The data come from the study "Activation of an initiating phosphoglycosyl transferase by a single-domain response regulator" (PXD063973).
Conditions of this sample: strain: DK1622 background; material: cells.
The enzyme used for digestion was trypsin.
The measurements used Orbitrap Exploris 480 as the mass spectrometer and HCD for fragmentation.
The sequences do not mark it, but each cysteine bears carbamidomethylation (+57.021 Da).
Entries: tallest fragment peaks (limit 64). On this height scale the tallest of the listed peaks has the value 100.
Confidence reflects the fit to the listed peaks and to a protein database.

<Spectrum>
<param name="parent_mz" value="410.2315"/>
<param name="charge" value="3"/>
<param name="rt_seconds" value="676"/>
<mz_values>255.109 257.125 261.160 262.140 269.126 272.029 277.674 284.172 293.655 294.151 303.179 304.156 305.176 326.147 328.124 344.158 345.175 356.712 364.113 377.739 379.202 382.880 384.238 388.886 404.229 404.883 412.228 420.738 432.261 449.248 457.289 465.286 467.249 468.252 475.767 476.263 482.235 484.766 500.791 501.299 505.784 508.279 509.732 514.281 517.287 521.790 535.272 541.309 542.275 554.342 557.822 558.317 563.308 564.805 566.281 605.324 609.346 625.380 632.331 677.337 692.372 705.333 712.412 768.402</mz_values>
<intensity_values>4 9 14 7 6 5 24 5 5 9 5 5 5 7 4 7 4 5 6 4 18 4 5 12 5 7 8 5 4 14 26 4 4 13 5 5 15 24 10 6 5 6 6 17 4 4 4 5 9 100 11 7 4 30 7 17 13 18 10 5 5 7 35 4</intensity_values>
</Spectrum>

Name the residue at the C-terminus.
Arginine, symbol R.

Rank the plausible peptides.
FIAGQSAPPGKR - 99%

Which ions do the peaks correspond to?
{"257.125": "int(AGQ)", "261.160": "b2", "277.674": "y5^2", "344.158": "int(AGQS)", "356.712": "y7^2", "404.229": "p-H2O^3", "412.228": "y8-NH3^2", "420.738": "y8^2", "449.248": "y9^2", "457.289": "y4", "475.767": "y10-H2O^2", "484.766": "y10^2", "541.309": "y11^2", "554.342": "y5", "625.380": "y6", "712.412": "y7"}

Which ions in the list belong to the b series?
b2.

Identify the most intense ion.
The ion y5 gives the peak at m/z 554.342; it corresponds to the last 5 residues (PPGKR), charge 1+.